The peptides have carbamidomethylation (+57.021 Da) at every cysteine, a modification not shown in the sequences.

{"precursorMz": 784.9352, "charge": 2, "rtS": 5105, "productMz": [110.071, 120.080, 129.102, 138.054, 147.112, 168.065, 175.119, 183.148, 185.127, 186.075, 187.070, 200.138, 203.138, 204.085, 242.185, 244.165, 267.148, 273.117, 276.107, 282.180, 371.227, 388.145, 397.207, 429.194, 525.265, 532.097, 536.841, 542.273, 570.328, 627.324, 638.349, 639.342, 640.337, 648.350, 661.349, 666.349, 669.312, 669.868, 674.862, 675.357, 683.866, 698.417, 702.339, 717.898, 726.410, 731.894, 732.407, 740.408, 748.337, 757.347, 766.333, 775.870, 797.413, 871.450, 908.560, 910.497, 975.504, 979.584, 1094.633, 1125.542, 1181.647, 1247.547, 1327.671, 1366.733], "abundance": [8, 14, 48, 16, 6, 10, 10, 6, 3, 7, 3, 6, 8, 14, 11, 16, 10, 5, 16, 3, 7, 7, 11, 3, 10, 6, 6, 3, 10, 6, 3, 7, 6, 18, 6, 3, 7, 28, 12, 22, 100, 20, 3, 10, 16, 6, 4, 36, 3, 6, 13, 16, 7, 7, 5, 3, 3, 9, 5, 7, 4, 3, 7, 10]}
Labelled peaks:
203.138  y2 +IA
871.450  y9
1327.671  y13
242.185  b2 +IK
371.227  b3 +E
570.328  b5 +QA
698.417  b6 +K
908.560  b8 +PI
979.584  b9 +A
1094.633  b10 +D
1181.647  b11 +S
648.350  b12^2 +N
1366.733  b13 +A
683.866  b13^2
740.408  b14^2 +I
185.127  y2-H2O
639.342  b12-H2O^2
674.862  b13-H2O^2
675.357  b13-NH3^2
731.894  b14-NH3^2
187.070  internal AD
200.138  internal AK
273.117  internal SNA
282.180  internal PIA
388.145  internal ADSN
397.207  internal PIAD
Top candidate: IKEQAKPIADSNAIA (firm)
Modifications: none
Formula: C68H117N19O23
Theoretical neutral mass: 1567.8570 Da
Precursor error: -0.7 ppm
Explained intensity: 49%
Observed mass: 1567.856 Da

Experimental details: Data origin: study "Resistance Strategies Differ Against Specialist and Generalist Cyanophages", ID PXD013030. Conditions of this sample: organism: Synechococcus; treatment: cyanophage infection. The digesting enzyme was trypsin. The peptide ions were fragmented by HCD; the mass spectrometer was Q Exactive.